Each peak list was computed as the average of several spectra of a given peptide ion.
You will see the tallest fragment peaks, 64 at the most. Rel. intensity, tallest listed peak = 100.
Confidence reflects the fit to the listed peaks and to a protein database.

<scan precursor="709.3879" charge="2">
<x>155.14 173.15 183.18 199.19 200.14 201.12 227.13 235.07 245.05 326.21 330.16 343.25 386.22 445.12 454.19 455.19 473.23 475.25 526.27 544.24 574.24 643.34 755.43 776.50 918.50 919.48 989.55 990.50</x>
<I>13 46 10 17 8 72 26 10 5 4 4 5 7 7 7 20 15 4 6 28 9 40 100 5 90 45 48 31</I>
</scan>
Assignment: AELDAYLVASPIR [strong]
Modified residues: none | Molecular formula: C64H104N16O20 | Backbone bonds with an ion: 5 of 12 | Residues whose order the peaks leave open: A1-E2, L3-D4, V8-R13
Fragment ions: 755.43 y(7) | 918.50 y(8) | 989.55 y(9) | 201.12 b(2) | 776.50 b(7) | 454.19 y(4)-H2O | 455.19 y(4)-NH3 | 526.27 y(5)-NH3 | 183.18 b(2)-H2O | 173.15 a(2) | 544.24 y(10)-H2O²⁺ or y(10)-NH3²⁺ | 919.48 y(8) isotope | 990.50 y(9) isotope

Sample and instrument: Sample source (organism): Zea mays. Ion dissociation was performed by HCD. Fragment tolerance: 0.5 m/z.